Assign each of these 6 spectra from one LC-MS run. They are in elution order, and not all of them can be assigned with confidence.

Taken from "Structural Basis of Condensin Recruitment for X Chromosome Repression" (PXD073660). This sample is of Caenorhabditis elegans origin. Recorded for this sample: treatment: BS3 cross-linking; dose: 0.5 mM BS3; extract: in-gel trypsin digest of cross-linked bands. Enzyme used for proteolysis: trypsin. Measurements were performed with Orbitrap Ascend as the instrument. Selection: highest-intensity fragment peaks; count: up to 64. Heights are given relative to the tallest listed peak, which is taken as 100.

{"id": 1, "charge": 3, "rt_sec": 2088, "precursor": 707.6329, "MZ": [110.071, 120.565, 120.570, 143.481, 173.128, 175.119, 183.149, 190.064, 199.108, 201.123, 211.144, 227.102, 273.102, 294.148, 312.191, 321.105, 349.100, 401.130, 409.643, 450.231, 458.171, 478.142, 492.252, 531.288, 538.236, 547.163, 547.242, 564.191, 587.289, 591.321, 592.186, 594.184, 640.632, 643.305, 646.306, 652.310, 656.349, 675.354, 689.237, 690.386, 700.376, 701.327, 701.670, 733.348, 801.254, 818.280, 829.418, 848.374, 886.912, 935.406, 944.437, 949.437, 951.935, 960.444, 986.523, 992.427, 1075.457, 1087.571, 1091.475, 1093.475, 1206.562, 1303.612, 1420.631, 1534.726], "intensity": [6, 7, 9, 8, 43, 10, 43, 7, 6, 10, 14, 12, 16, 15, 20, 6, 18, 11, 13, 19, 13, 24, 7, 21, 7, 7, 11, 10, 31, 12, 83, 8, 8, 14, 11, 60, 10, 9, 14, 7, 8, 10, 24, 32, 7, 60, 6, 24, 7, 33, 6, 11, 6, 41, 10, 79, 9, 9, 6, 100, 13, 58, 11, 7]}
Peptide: [+57.0215]-C[+57.0215]MENPEPITGSDSDENLR
Chance of being right: 60%
Alternatives: C[+57.0215]M[+57.0215]ENPEPITGSDSDENLR [10%]
The site of the modification is ambiguous.
Measured neutral mass: 2119.877 Da
Assigned peaks (top candidate): 175.12 y1, 531.29 y4, 733.35 y6, 848.37 y7, 935.41 y8, 992.43 y9, 1093.48 y10, 547.24 y10 2+, 1206.56 y11, 1303.61 y12, 652.31 y12 2+, 349.10 b2, 478.14 b3, 592.19 b4, 689.24 b5, 818.28 b6, 1075.46 y10-H2O, 538.24 y10-H2O 2+, 643.31 y12-H2O 2+, 801.25 b6-NH3, 190.06 a1, 321.11 a2, 564.19 a4, 183.15 internal PI-CO, 199.11 internal PE-CO, 211.14 internal PI, 227.10 internal PE, 312.19 internal PIT

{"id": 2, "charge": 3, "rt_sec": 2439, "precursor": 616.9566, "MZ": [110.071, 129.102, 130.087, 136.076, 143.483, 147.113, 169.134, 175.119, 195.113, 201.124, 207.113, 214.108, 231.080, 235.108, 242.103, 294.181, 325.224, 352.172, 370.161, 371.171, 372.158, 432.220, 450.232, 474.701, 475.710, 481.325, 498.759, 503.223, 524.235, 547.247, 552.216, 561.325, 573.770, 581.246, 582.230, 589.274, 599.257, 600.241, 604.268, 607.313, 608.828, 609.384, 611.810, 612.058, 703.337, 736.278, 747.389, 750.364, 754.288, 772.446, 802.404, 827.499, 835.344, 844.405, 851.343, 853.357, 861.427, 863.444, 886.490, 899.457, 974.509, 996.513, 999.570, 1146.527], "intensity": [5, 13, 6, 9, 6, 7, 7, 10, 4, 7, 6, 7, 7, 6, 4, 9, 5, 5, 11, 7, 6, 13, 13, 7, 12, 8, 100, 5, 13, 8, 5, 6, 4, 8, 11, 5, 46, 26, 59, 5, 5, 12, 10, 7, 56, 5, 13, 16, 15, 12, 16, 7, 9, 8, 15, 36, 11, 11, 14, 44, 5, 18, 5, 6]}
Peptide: NDNAHW[+15.9949]VPPVVGDQER
Chance of being right: 90%
Alternatives: none found
PTMs: oxidation on W6
Calculated monoisotopic mass: 1847.8551 Da
Bond coverage: 10 of 15
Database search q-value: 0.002
Measured neutral mass: 1847.848 Da
Assigned peaks: 175.12 y1, 432.22 y3, 547.25 y4, 604.27 y5, 703.34 y6, 352.17 y6 2+, 802.40 y7, 899.46 y8, 450.23 y8 2+, 996.51 y9, 498.76 y9 2+, 552.22 b5, 754.29 b6, 853.36 b7, 475.71 b8 2+, 524.24 b9 2+, 1146.53 b10, 573.77 b10 2+, 736.28 b6-H2O, 835.34 b7-H2O, 195.11 internal PP, 294.18 internal VPP, 110.07 immonium H

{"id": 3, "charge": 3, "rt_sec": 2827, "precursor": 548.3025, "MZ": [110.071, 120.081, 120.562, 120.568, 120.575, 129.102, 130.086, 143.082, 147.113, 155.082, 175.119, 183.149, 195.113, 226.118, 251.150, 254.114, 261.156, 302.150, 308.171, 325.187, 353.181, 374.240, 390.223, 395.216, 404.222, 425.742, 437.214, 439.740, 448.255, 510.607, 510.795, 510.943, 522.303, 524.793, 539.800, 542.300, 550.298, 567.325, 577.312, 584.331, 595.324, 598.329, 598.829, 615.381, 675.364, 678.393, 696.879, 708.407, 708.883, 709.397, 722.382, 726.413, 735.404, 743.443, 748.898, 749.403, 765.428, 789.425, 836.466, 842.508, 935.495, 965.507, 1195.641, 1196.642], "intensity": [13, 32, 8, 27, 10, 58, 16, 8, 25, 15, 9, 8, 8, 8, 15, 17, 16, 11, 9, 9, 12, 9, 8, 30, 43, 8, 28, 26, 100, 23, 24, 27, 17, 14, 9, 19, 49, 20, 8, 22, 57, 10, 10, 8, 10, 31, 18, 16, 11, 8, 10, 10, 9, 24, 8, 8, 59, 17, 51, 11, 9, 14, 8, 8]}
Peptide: LHE[+57.0215]LKEAGLFPGFK
Chance of being right: 45%
Alternatives: [+57.0215]-LHELKEAGLFPGFK [35%]; LH[+57.0215]ELKEAGLFPGFK [5%]
The site of the modification is ambiguous.
Measured neutral mass: 1641.886 Da
Assigned peaks (top candidate): 147.11 y1, 448.26 y4, 595.32 y5, 708.41 y6, 765.43 y7, 836.47 y8, 965.51 y9, 696.88 y12 2+, 510.61 y13 3+, 251.15 b2, 437.21 b3, 550.30 b4, 678.39 b5, 404.22 b6 2+, 439.74 b7 2+, 935.50 b8, 524.79 b9 2+, 1195.64 b10, 598.33 b10 2+, 675.36 b12 2+, 748.90 b13 2+, 129.10 y1-H2O, 130.09 y1-NH3, 789.43 b6-H2O, 395.22 b6-H2O 2+, 522.30 a4, 542.30 prec-H2O 3+, 155.08 internal PG, 302.15 internal FPG, 110.07 immonium H, 120.08 immonium F, 510.94 y13 3+ isotope, 598.83 b10 2+ isotope, 749.40 b13 2+ isotope, 1196.64 b10 isotope

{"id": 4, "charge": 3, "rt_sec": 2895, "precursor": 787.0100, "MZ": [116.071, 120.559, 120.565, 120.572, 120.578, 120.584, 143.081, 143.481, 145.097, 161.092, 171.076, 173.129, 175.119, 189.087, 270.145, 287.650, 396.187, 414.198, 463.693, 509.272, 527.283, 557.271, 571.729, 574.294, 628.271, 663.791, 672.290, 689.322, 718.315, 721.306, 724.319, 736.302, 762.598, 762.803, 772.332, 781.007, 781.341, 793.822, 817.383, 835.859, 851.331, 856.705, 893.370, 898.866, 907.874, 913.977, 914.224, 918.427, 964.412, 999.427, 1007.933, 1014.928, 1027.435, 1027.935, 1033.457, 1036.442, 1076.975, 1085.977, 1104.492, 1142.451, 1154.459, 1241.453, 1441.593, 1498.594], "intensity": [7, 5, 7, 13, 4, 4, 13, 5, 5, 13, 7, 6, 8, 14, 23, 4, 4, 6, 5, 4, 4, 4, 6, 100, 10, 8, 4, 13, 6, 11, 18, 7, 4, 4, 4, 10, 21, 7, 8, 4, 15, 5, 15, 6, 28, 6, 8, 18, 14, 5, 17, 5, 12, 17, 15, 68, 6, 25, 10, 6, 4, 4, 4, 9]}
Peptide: no peptide assigned
Measured neutral mass: 2358.008 Da

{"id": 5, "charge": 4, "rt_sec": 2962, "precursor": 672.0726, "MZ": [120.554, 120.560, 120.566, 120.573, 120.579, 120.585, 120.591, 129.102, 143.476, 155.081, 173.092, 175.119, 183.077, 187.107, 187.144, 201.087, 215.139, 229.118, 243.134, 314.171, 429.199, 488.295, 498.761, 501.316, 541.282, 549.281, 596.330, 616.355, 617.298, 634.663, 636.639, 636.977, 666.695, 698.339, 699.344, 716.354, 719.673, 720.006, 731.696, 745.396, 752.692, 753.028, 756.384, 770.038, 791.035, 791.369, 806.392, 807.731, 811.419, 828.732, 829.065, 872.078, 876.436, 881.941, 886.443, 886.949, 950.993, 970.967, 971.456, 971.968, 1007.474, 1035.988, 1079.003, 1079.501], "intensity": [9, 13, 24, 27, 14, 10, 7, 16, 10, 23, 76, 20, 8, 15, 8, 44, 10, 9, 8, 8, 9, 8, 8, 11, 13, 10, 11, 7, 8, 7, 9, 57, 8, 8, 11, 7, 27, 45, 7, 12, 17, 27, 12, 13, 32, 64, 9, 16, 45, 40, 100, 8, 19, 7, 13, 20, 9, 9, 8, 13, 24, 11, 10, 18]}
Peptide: AELDVSESELKDM[+15.9949]TIMMEQGQKR picked at isotope +1
Chance of being right: 95%
Alternatives: none found
PTMs: oxidation on M13
Calculated monoisotopic mass: 2683.2503 Da
Bond coverage: 12 of 22
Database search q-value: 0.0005
Measured neutral mass: 2684.261 Da (M+1 peak)
Assigned peaks: 175.12 y1, 488.30 y4, 616.36 y5, 745.40 y6, 876.44 y7, 1007.47 y8, 806.39 y13 2+, 970.97 y16 2+, 1079.00 y18 2+, 719.67 y18 3+, 752.69 y19 3+, 791.04 y20 3+, 828.73 y21 3+, 201.09 b2, 314.17 b3, 429.20 b4, 183.08 b2-H2O, 173.09 a2, 720.01 y18 3+ isotope, 753.03 y19 3+ isotope, 791.37 y20 3+ isotope, 829.07 y21 3+ isotope, 1079.50 y18 2+ isotope

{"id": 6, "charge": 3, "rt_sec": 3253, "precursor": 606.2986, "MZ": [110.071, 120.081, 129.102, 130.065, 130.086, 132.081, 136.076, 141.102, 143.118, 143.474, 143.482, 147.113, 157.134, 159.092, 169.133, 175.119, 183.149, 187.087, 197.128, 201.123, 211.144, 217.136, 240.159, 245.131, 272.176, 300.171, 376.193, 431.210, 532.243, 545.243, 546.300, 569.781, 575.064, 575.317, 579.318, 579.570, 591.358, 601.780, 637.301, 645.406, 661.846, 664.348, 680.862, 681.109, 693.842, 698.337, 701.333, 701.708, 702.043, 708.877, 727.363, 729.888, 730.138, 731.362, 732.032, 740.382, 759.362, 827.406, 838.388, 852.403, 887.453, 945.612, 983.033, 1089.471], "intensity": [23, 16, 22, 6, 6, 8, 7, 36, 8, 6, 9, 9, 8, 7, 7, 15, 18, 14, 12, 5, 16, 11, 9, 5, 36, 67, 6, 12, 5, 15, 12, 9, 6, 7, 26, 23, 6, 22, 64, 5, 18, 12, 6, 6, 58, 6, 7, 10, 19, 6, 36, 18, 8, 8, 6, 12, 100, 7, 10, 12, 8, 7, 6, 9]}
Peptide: LWMIALDM[+15.9949]SH[+57.0215]GINSR
Chance of being right: 75%
Alternatives: none found
Measured neutral mass: 1815.874 Da
Assigned peaks: 175.12 y1, 376.19 y3, 546.30 y5, 740.38 y6, 827.41 y7, 1089.47 y9, 545.24 y9 2+, 601.78 y10 2+, 637.30 y11 2+, 693.84 y12 2+, 759.36 y13 2+, 852.40 y14 2+, 300.17 b2, 431.21 b3, 569.78 y10-CH4SO 2+, 661.85 y12-CH4SO 2+, 727.36 y13-CH4SO 2+, 272.18 a2, 217.14 internal MI-CO, 245.13 internal MI, 110.07 immonium H, 159.09 immonium W